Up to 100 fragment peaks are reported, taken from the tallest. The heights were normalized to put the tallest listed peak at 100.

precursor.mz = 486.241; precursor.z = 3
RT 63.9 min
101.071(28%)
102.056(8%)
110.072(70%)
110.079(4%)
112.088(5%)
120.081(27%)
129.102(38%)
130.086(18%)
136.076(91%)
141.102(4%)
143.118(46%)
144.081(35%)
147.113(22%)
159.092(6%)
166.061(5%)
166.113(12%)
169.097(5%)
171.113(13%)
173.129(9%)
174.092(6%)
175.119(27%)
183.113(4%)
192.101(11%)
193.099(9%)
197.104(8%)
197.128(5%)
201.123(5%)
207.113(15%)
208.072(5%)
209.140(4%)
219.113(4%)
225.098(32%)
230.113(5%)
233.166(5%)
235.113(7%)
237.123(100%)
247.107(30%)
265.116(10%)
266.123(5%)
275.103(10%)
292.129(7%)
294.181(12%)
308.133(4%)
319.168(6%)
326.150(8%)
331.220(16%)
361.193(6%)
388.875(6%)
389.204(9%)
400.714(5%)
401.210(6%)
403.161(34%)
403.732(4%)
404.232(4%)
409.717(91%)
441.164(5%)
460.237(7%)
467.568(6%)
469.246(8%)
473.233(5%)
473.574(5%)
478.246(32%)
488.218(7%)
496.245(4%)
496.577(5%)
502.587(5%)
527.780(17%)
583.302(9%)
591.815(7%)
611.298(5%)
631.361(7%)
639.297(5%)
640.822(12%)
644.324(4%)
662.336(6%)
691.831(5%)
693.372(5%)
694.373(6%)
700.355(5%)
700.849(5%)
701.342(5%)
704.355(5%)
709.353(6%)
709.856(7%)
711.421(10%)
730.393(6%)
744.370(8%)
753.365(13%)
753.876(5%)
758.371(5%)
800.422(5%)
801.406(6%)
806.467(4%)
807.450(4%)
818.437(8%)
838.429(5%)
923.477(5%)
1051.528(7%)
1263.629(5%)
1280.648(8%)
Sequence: (-17.03)-QYQVHPAFGDRR
Confidence: 99%
Other contenders: -
Modified residues: cyclisation to pyroglutamate on the N-terminus
Monoisotopic mass: 1455.7007 Da
Matched intensity: 44%
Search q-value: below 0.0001
Observed mass: 1455.701 Da
Order taken from the database: Q1-Y2, A7-D10
Peak annotations:
175.119 y1+
331.220 y2+
166.113 y2++
361.193 y6++
818.437 y7+
409.717 y7++
478.246 y8++
527.780 y9++
591.815 y10++
275.103 b2+
403.161 b3+
704.355 y6-NH3+
800.422 y7-H2O+
801.406 y7-NH3+
400.714 y7-H2O++
469.246 y8-H2O++
583.302 y10-NH3++
247.107 a2+
141.102 internal PA-CO
169.097 internal PA
219.113 internal AF
292.129 internal YQ
101.071 imm. Q
110.072 imm. H
112.088 imm. R-NH3
120.081 imm. F
136.076 imm. Y

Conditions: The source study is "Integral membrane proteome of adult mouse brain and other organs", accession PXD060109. Derived from Mus musculus. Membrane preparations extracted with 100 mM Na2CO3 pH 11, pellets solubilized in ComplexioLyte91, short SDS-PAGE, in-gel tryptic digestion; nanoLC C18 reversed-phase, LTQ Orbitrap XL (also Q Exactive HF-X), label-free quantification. The sample: genotype: wild type; material: kidney; extract: integral membrane fraction (carbonate-extracted); time: adult. Enzymatic digestion was performed using trypsin.